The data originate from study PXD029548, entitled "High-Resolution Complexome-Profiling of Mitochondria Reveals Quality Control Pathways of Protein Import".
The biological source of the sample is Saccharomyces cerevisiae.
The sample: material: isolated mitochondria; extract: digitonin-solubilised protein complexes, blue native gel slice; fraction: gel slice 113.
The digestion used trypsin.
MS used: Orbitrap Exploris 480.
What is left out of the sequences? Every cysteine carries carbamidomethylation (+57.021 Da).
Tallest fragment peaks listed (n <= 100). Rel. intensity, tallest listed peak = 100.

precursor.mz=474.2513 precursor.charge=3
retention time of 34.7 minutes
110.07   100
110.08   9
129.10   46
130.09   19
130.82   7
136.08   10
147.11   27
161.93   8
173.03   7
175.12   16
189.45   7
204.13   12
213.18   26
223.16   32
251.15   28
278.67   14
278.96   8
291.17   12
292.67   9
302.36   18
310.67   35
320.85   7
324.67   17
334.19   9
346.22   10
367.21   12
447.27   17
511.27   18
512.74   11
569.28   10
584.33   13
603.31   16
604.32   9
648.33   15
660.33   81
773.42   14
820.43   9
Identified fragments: 110.07 -> H immonium, 129.10 -> y1-H2O, 130.09 -> y1-NH3, 147.11 -> y1, 204.13 -> y2, 223.16 -> a2, 251.15 -> b2, 291.17 -> y3, 324.67 -> b5++, 346.22 -> b3-H2O, 447.27 -> b4-CH4SO, 511.27 -> b4, 584.33 -> b5-CH4SO, 603.31 -> y6, 648.33 -> b5, 660.33 -> y7, 773.42 -> y8
Best candidate: HIIM(ox)HIGPTNSGK (confident)
Molecular formula: C61H101N19O18S; Precursor error: +2.0 ppm; Explained intensity: 66%; Backbone bonds with an ion: 8 of 12; From protein: ATP-dependent RNA helicase SUV3, mitochondrial (SUV3, P32580); Protein positions: 233-245; Measured neutral mass: 1419.732 Da